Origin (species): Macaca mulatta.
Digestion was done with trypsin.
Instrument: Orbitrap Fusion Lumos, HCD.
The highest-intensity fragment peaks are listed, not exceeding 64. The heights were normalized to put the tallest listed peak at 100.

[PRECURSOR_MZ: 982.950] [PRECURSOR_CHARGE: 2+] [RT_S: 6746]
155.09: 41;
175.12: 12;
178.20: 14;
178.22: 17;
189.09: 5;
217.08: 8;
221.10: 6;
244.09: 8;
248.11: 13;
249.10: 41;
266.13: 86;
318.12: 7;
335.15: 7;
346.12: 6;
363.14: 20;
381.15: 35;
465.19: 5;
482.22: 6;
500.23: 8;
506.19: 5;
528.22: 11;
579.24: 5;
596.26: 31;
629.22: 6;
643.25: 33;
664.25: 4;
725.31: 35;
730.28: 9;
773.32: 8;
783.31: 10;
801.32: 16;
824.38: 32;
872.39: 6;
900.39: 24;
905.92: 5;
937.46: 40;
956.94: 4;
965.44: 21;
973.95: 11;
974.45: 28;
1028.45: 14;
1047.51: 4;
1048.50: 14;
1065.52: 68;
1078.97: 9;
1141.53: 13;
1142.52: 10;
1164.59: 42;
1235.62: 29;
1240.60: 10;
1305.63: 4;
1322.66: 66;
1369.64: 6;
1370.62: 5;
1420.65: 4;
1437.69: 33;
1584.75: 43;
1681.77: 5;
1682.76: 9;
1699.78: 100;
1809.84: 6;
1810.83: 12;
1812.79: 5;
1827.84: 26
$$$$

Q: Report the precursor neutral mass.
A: By the relation M = (m/z − 1.00728) × 2, M is 1963.885 Da.

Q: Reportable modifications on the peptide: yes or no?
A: Yes (carbamidomethylation on C15).

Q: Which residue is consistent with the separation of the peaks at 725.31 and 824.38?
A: Gap 99.07: valine (V), residue mass 99.07.

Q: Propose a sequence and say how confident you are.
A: HQDFDSAVQLVENFC[Carbamidomethyl]R (very high)

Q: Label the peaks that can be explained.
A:
m/z 1699.78: y14+
m/z 266.13: b2+
m/z 1065.52: y8+
m/z 1322.66: y11+
m/z 1584.75: y13+
m/z 1164.59: y9+
m/z 249.10: b2-NH3+
m/z 937.46: y7+
m/z 725.31: y5+
m/z 381.15: b3+
m/z 643.25: b5+
m/z 1437.69: y12+
m/z 824.38: y6+
m/z 596.26: y4+
m/z 1235.62: y10+
m/z 974.45: prec-NH3++
m/z 1827.84: y15+
m/z 900.39: b8+
m/z 363.14: b3-H2O+
m/z 801.32: b7+
m/z 1028.45: b9+
m/z 1048.50: y8-NH3+
m/z 1141.53: b10+
m/z 248.11: b2-H2O+
m/z 1810.83: y15-H2O+ isotope
m/z 175.12: y1+
m/z 528.22: b4+
m/z 973.95: prec-H2O++
m/z 1240.60: b11+
m/z 783.31: b7-H2O+
m/z 730.28: b6+
m/z 1682.76: y14-NH3+
m/z 244.09: int. QD
m/z 500.23: a4+
m/z 773.32: a7+
m/z 335.15: y2+
m/z 318.12: y2-NH3+
m/z 1369.64: b12+
m/z 482.22: y3+
m/z 872.39: a8+
m/z 1809.84: y15-H2O+
m/z 465.19: y3-NH3+
m/z 1681.77: y14-H2O+
m/z 506.19: int. QDFD
m/z 579.24: y4-NH3+
m/z 1047.51: y8-H2O+
m/z 1305.63: y11-NH3+
m/z 1420.65: y12-NH3+

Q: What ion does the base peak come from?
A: The peak at m/z 1699.78 belongs to y14+, i.e. the last 14 residues (DFDSAVQLVENFCR), charge 1+.